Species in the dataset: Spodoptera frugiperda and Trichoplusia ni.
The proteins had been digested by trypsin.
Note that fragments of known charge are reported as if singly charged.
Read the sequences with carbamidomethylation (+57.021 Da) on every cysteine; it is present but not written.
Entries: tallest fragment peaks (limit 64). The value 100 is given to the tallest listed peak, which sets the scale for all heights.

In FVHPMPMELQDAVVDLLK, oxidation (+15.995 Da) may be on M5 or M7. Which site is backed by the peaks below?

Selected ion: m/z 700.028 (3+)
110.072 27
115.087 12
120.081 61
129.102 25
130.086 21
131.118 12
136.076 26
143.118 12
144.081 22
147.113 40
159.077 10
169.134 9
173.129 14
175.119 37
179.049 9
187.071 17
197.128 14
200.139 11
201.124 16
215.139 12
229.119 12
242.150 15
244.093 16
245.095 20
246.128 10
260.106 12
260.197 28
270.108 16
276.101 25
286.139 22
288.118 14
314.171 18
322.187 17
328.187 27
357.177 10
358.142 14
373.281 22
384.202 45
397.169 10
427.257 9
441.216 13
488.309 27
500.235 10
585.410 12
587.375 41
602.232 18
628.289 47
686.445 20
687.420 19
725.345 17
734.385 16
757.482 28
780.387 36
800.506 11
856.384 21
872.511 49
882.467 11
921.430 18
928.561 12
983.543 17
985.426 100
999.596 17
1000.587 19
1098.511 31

Site: M5. Peptide: FVHPM[Oxidation]PMELQDAVVDLLK. For b5 at 628.289 and b6 at 725.345, M5 gives a match and placement on M7 gives none.

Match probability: 98%
Ion assignments: [(147.113, "y1"), (260.197, "y2"), (373.281, "y3"), (488.309, "y4"), (587.375, "y5"), (686.445, "y6"), (757.482, "y7"), (872.511, "y8"), (384.202, "b3"), (628.289, "b5"), (725.345, "b6"), (856.384, "b7"), (985.426, "b8"), (1098.511, "b9"), (129.102, "y1-18"), (130.086, "y1-17"), (983.543, "y9-17"), (921.430, "b8-64"), (159.077, "DA-28 internal"), (187.071, "DA internal"), (201.124, "DL-28 internal"), (229.119, "DL internal"), (242.150, "LQ internal"), (244.093, "QD internal"), (245.095, "PM[Oxidation] internal"), (286.139, "DAV internal"), (314.171, "VVD internal"), (328.187, "VDL internal"), (357.177, "LQD internal"), (358.142, "PME internal"), (427.257, "VVDL internal"), (602.232, "PM[Oxidation]PME internal"), (110.072, "imm H"), (120.081, "imm F")]